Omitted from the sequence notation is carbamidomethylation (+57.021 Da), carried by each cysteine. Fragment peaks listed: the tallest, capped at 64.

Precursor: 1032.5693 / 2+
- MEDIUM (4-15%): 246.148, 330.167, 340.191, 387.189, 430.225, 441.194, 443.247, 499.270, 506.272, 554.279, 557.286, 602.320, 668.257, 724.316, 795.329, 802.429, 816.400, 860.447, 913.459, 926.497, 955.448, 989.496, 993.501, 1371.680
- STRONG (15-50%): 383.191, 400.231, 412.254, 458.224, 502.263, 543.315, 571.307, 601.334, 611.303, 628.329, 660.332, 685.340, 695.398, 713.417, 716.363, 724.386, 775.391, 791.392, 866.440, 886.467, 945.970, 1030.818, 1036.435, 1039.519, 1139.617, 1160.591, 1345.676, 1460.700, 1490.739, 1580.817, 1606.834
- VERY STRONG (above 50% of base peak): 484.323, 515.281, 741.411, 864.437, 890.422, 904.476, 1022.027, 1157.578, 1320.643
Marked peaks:
| m/z | ion |
|---|---|
| 484.323 | y4 |
| 1039.519 | y9 |
| 926.497 | y17++ |
| 1580.817 | b15 |
| 724.386 | b14-H2O++ |
Match: LVLETLGSVLHSESDPLVR
Assignment confidence: weak
Further peaks fit a co-eluting peptide: QISELGIYPAVDPLDSTSR/2 at m/z 1031.03, with b4 458.224, b5 571.307, b6 628.329, b7 741.411, y7 775.391, y8 890.422, b8 904.476, y9 989.496, y11 1157.578, y12 1320.643, y14 1490.739

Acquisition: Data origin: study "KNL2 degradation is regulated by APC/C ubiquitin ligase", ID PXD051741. Organism of origin: Arabidopsis thaliana. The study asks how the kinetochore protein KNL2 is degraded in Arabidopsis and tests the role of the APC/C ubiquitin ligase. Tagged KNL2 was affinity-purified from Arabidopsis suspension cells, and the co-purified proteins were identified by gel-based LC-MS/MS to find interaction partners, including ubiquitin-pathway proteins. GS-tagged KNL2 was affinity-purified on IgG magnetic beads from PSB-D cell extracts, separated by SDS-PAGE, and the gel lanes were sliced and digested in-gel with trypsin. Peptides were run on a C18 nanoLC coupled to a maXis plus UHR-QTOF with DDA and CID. The sample: extract: IgG bead affinity purification, in-gel tryptic digest. Enzyme: trypsin. Data were collected on maXis.